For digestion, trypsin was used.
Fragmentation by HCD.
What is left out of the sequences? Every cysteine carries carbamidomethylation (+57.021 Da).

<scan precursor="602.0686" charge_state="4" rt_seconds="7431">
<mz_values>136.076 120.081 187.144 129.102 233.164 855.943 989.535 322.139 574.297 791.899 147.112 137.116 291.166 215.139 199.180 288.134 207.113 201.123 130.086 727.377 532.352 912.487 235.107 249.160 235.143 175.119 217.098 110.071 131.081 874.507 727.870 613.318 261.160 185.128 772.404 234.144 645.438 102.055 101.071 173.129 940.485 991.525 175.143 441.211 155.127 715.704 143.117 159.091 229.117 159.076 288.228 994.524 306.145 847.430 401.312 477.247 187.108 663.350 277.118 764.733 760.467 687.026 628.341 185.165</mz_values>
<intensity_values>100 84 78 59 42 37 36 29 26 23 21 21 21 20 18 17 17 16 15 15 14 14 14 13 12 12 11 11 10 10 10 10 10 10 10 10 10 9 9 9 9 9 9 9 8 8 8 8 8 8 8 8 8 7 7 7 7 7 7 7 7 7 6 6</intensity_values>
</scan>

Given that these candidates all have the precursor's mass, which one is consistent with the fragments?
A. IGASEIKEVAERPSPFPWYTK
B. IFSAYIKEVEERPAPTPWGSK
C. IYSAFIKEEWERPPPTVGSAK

B, peptide IFSAYIKEVEERPAPTPWGSK. b and y ions with a match: 2 for A, 15 for B and 6 for C.

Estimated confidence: 99%
Fragment ions:
* 102.055 = Imm-E
* 120.081 = Imm-F
* 129.102 = y1-H2O
* 130.086 = y1-NH3
* 131.081 = internal SA-CO
* 136.076 = Imm-Y
* 147.112 = y1
* 159.076 = internal SA
* 159.091 = Imm-W
* 201.123 = internal EV-CO
* 207.113 = internal FS-CO
* 217.098 = internal FS-H2O
* 229.117 = internal EV
* 233.164 = a2
* 234.144 = y2
* 235.107 = internal FS
* 261.160 = b2
* 288.134 = internal FSA-H2O
* 291.166 = y3
* 306.145 = internal FSA
* 322.139 = internal SAY
* 477.247 = y4
* 574.297 = y5
* 613.318 = y11²⁺
* 715.704 = y19³⁺
* 727.377 = y13²⁺
* 764.733 = y20³⁺
* 772.404 = y7
* 791.899 = y14²⁺
* 847.430 = y15-NH3²⁺
* 855.943 = y15²⁺
* 912.487 = y16²⁺
* 940.485 = y9